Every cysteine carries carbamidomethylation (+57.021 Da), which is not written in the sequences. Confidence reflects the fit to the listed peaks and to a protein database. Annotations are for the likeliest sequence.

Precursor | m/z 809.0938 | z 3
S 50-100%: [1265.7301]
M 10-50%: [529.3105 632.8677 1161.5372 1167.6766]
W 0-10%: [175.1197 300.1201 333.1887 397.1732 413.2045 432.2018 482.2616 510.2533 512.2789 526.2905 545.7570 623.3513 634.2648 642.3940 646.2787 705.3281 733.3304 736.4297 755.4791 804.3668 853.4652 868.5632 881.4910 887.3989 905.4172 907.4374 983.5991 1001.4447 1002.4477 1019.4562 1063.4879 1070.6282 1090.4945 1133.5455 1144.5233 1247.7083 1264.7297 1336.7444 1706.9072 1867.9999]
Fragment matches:
y1 +R: 175.1197
y3 +SA: 333.1887
y5 +PV: 529.3105
y6 +I: 642.3940
y7 +I: 755.4791
y8 +L: 868.5632
y9 +D: 983.5991
y10 +S: 1070.6282
y11 +P: 1167.6766
y12 +P: 1264.7297
y12 2+: 632.8677
b3 +FFH: 432.2018
b5 +SD: 634.2648
b6 +V: 733.3304
b7 +A: 804.3668
b8 +T: 905.4172
b9 +N: 1019.4562
b10 +A: 1090.4945
b10 2+: 545.7570
b11 +A: 1161.5372
y5-NH3: 512.2789
y12-NH3: 1247.7083
b8-H2O: 887.3989
b9-H2O: 1001.4447
a11: 1133.5455
internal PSD: 300.1201
internal PPSD: 397.1732
internal PSDL: 413.2045
internal PPSDL: 510.2533
internal PSDLI: 526.2905
What it could be:
1. FFHSDVATNAAPPSDLIIPVSAR (0.90)
Modifications: none
Chemical formula: C110H169N29O33
Error: +6.5 ppm
Intensity explained: 56%
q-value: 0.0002
Protein's organism: Sordaria macrospora
Precursor neutral mass: 2424.260 Da
Termini: one end was not made by the enzyme

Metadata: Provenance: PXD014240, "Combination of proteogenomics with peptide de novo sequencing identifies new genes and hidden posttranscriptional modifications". Organism(s): Sordaria macrospora. Sample conditions: strain: R19027 (wild type); genotype: wild type; genome: PRJNA391581; material: mycelium; time: 7 days; medium: BMM liquid medium; method: trypsin digestion, pH 8. Protease used: trypsin.